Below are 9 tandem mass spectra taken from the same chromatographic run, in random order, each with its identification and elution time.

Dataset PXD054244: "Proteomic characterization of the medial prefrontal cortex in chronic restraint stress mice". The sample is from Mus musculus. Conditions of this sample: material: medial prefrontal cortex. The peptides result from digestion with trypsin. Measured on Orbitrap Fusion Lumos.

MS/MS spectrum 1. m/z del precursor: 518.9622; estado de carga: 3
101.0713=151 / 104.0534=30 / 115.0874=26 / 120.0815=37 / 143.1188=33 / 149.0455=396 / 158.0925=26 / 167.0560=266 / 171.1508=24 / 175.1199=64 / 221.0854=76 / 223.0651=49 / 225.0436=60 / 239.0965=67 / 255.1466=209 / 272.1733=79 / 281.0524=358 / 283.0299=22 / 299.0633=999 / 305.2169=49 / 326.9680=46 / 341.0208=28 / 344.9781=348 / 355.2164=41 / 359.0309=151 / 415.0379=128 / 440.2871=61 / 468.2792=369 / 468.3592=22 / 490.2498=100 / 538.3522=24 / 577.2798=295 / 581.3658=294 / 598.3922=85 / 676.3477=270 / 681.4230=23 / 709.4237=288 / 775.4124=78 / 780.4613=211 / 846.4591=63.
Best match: [+304.2071]-YLQAVVSSMPR
Estimated confidence: 99%
Peak annotations: 468.2792 [b1] | 577.2798 [y5] | 581.3658 [b2] | 709.4237 [b3] | 676.3477 [y6] | 780.4613 [b4] | 255.1466 [y2-NH3] | 101.0713 [immonium Q] | 490.2498 [y4] | 272.1733 [y2] | 775.4124 [y7] | 175.1199 [y1] | 846.4591 [y8] | 440.2871 [a1] | 305.2169 [cleaved tag] | 104.0534 [immonium M] | 158.0925 [y1-NH3] | 681.4230 [a3]
Recorded at 48.8 min

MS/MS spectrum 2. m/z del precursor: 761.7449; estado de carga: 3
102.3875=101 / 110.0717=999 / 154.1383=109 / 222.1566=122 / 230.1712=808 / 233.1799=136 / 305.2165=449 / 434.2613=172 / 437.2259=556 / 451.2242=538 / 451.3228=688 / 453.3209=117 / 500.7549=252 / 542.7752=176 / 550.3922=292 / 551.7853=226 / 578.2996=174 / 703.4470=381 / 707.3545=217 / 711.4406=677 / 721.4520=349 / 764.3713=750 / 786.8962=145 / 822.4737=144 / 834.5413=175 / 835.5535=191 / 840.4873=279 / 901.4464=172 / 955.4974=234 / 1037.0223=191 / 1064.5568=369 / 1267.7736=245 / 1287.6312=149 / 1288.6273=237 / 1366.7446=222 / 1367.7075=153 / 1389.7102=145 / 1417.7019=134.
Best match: [+304.2071]-ESC[+57.0215]SQK[+304.2071]DEPYK[+304.2071]
Estimated confidence: 99%
Peak annotations: 451.3228 [y1] | 711.4406 [y3] | 305.2165 [cleaved tag] | 840.4873 [y4] | 955.4974 [y5] | 434.2613 [b1] | 786.8962 [b8++] | 822.4737 [y4-H2O]
Recorded at 23.7 min

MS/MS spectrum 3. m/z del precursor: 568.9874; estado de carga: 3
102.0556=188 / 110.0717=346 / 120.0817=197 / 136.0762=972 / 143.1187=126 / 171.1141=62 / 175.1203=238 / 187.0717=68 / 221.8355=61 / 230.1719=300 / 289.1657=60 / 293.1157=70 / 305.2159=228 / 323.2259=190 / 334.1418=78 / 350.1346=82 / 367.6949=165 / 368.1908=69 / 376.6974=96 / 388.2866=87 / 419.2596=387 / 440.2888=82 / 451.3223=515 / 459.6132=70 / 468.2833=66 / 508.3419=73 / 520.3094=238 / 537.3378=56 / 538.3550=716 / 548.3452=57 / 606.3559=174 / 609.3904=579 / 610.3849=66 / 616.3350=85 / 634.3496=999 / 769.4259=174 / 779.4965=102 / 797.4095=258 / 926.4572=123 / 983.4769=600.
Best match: [+304.2071]-NTNYEGLASK[+304.2071]
Estimated confidence: 99%
Peak annotations: 634.3496 [b3] | 136.0762 [immonium Y] | 538.3550 [y2] | 983.4769 [b6] | 609.3904 [y3] | 451.3223 [y1] | 419.2596 [b1] | 797.4095 [b4] | 520.3094 [b2] | 305.2159 [cleaved tag] | 102.0556 [immonium E] | 606.3559 [a3] | 143.1187 [int(GL-CO)] | 926.4572 [b5] | 779.4965 [y5] | 616.3350 [b3-H2O] | 350.1346 [int(YEG)] | 293.1157 [int(YE)] | 187.0717 [int(EG)] | 171.1141 [int(GL)]
Recorded at 30.5 min

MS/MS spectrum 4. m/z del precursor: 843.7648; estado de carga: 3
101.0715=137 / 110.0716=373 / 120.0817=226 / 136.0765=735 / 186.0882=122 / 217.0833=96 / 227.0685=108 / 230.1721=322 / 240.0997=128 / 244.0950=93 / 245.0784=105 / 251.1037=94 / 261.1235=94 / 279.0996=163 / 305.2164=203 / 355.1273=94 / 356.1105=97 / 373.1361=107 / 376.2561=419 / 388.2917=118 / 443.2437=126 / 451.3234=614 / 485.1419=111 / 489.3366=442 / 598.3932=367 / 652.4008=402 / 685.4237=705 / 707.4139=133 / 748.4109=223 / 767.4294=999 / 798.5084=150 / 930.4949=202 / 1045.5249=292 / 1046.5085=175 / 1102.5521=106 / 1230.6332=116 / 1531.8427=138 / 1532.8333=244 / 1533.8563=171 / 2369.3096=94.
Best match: [+304.2071]-ALYDYDGQEQDELSFK[+304.2071]
Estimated confidence: 99%
Peak annotations: 767.4294 [b4] | 136.0765 [immonium Y] | 685.4237 [y3] | 451.3234 [y1] | 489.3366 [b2] | 376.2561 [b1] | 652.4008 [b3] | 598.3932 [y2] | 1045.5249 [b6] | 120.0817 [immonium F] | 305.2164 [cleaved tag] | 930.4949 [b5] | 279.0996 [int(YD)] | 798.5084 [y4] | 101.0715 [immonium Q] | 186.0882 [int(GQ)] | 227.0685 [int(DE-H2O)] | 373.1361 [int(EQD)] | 1102.5521 [b7] | 245.0784 [int(DE)] | 217.0833 [int(DE-CO)] | 355.1273 [int(EQD-H2O)] | 251.1037 [int(YD-CO)] | 244.0950 [int(QD)]
Recorded at 46.5 min

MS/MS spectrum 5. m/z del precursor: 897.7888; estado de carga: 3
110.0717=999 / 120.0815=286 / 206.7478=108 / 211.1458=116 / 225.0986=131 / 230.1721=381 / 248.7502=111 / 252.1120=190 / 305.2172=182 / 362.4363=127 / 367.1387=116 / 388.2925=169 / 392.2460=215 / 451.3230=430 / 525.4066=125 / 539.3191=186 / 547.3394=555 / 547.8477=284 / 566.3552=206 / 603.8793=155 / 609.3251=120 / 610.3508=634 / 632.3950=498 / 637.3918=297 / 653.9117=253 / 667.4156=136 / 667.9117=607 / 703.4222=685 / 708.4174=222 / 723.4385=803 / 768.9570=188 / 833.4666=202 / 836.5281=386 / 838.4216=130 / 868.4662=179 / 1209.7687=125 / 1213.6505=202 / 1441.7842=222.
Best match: [+304.2071]-SFALLFDDIDHNMC[+57.0215]AADK[+304.2071]
Estimated confidence: 99%
Peak annotations: 110.0717 [immonium H] | 723.4385 [b4] | 610.3508 [b3] | 451.3230 [y1] | 836.5281 [b5] | 637.3918 [y3] | 120.0815 [immonium F] | 1441.7842 [b10] | 708.4174 [y4] | 392.2460 [b1] | 566.3552 [y2] | 1213.6505 [b8] | 252.1120 [int(HN)] | 539.3191 [b2] | 305.2172 [cleaved tag] | 868.4662 [y5] | 838.4216 [b12-NH3++] | 367.1387 [int(DHN)]
Recorded at 57.7 min

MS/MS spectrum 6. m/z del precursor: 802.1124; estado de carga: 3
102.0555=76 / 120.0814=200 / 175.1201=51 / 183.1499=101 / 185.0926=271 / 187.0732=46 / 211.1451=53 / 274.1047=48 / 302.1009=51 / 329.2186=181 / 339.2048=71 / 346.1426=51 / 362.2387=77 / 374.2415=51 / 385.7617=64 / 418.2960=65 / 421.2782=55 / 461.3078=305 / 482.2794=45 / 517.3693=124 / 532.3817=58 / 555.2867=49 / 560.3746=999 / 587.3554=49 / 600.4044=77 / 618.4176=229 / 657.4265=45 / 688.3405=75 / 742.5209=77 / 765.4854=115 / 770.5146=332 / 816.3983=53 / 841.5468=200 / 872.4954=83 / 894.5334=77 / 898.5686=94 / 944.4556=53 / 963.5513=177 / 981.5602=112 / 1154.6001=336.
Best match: [+304.2071]-LVTFESVAVPLQQGAEQQR
Estimated confidence: 99%
Peak annotations: 1154.6001 [y10] | 618.4176 [b3] | 120.0814 [immonium F] | 963.5513 [b6-H2O] | 517.3693 [b2] | 765.4854 [b4] | 981.5602 [b6] | 894.5334 [b5] | 600.4044 [b3-H2O] | 102.0555 [immonium E] | 688.3405 [y6] | 339.2048 [int(PLQ)] | 418.2960 [b1] | 816.3983 [y7] | 944.4556 [y8] | 175.1201 [y1]
Recorded at 50.5 min

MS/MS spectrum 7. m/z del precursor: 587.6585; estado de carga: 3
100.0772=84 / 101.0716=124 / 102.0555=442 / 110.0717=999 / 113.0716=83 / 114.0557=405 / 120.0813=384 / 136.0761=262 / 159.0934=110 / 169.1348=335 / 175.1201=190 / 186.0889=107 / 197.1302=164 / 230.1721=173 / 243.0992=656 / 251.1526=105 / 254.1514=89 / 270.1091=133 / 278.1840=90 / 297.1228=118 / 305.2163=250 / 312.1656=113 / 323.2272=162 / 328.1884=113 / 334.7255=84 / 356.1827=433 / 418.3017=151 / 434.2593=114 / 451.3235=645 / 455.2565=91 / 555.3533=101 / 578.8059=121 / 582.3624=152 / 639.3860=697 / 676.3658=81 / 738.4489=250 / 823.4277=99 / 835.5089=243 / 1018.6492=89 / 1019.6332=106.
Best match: [+42.0106]-AELVQGQSAPVGMK[+304.2071]
Estimated confidence: 99%
Peak annotations: 639.3860 [y3] | 243.0992 [b2] | 451.3235 [y1] | 102.0555 [immonium E] | 356.1827 [b3] | 114.0557 [b1] | 169.1348 [int(PV-CO)] | 738.4489 [y4] | 305.2163 [cleaved tag] | 835.5089 [y5] | 197.1302 [int(PV)] | 582.3624 [y2] | 101.0716 [immonium Q] | 328.1884 [a3] | 186.0889 [int(QG)] | 455.2565 [b4] | 254.1514 [int(PVG)]
Recorded at 42.3 min

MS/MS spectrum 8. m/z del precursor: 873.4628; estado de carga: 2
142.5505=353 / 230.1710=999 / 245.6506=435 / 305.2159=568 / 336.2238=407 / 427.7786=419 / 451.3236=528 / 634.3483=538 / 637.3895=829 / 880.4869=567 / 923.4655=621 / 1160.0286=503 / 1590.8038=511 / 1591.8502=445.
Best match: [+304.2071]-SNQTMGWGEK[+304.2071]
Estimated confidence: 99%
Peak annotations: 637.3895 [y3] | 923.4655 [b6] | 305.2159 [cleaved tag] | 880.4869 [y5] | 634.3483 [b3] | 451.3236 [y1]
Recorded at 32.9 min

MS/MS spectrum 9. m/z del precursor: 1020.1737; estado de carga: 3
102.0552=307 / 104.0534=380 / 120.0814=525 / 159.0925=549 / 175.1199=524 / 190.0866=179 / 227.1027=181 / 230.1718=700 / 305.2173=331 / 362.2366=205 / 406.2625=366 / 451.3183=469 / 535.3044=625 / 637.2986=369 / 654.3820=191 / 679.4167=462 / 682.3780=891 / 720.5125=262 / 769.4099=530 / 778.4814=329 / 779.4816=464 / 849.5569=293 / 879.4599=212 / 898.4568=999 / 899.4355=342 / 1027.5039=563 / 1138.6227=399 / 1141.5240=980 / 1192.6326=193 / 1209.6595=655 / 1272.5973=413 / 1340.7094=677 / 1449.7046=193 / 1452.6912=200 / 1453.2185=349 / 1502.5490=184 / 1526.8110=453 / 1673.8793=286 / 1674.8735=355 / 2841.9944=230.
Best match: [+304.2071]-TEFSEENMLFWMAC[+57.0215]EELK[+304.2071]R
Estimated confidence: 99%
Peak annotations: 898.4568 [b5] | 1141.5240 [b7] | 682.3780 [b3] | 1340.7094 [y8] | 1209.6595 [y7] | 535.3044 [b2] | 1027.5039 [b6] | 159.0925 [immonium W] | 769.4099 [b4] | 120.0814 [immonium F] | 175.1199 [y1] | 1526.8110 [y9] | 1272.5973 [b8] | 1138.6227 [y6] | 104.0534 [immonium M] | 406.2625 [b1] | 1674.8735 [y10 isotope] | 305.2173 [cleaved tag] | 102.0552 [immonium E] | 849.5569 [y4] | 1673.8793 [y10] | 720.5125 [y3] | 1192.6326 [y7-NH3] | 654.3820 [a3]
Recorded at 57.7 min